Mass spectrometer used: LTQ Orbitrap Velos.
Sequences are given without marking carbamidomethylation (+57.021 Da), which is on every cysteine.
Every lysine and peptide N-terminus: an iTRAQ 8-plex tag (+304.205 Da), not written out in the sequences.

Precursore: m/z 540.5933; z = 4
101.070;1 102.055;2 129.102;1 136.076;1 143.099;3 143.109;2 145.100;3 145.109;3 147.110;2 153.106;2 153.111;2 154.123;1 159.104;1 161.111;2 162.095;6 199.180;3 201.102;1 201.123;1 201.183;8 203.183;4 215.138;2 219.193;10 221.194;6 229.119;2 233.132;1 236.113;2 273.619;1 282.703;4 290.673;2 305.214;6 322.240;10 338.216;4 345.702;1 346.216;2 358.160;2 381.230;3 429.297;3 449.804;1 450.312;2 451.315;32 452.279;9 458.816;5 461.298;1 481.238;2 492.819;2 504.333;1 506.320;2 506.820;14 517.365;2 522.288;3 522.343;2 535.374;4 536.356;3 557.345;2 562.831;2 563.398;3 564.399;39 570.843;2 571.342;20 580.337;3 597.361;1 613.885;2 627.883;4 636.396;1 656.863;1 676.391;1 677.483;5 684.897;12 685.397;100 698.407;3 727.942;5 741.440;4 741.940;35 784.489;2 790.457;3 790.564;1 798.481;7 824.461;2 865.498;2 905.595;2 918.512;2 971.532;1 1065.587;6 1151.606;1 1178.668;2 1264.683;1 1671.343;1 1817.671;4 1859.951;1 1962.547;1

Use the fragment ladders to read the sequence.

The 4+ precursor at m/z 540.5933 corresponds to a neutral mass of 2158.344 Da.

The y series goes from the C-terminus, and its starting value is water plus a proton (19.018):
y1 451.315: +432.297 = K(+304.21)
y2 564.399: +113.084 = L/I
y3 677.483: +113.084 = L/I
y4 790.564: +113.081 = L/I
y5 905.595: +115.031 = D
Delta (MH+ - last y): 1253.76 = a gap that this step does not resolve

b-ion ladder, read starting at the N-terminus, from a single proton (1.007):
b1 452.279: +451.272 = F with the terminal +304.21
b2 580.337: +128.058 = Q

Across the two ladders, b 580.337 to the complement of y 905.595: 674.43 = a gap that this step does not resolve

Partial sequence: FQ{674.43}DLLLK. Each L may be isoleucine.

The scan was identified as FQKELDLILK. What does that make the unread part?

674.43 Da is K(itraq8)EL, whose residues add up to 674.427.
Its calculated mass is 2158.349 Da, and the precursor gives 2158.344.

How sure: secure
Fragment matches:
101.070: Imm-Q
102.055: Imm-E
201.123: internal LD-CO
229.119: internal LD
282.703: y(2)²⁺
305.214: tag ion
358.160: internal ELD
451.315: y(1)
452.279: b(1)
506.820: b(3)²⁺
562.831: b(4)-NH3²⁺
564.399: y(2)
571.342: b(4)²⁺
580.337: b(2)
627.883: b(5)²⁺
676.391: b(6)-H2O²⁺
677.483: y(3)
685.397: b(6)²⁺
741.940: b(7)²⁺
790.457: internal KELD
790.564: y(4)
798.481: b(8)²⁺
905.595: y(5)